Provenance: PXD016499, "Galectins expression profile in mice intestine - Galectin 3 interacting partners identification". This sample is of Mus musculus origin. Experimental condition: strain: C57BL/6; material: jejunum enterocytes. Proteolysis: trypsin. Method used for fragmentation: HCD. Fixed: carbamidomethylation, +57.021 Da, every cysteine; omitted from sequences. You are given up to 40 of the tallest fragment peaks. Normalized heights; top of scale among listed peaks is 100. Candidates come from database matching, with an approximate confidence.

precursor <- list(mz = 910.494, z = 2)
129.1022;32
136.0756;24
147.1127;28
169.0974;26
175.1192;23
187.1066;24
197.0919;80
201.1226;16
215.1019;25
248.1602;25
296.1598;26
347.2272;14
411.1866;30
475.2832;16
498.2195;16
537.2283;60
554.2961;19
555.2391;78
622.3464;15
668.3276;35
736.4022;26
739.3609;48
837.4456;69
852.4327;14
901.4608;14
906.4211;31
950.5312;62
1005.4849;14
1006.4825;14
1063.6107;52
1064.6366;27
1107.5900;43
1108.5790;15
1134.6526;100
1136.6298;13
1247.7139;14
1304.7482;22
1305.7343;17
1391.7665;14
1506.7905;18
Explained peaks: no assignments
First choice: no confident match
Observed mass: 1818.973 Da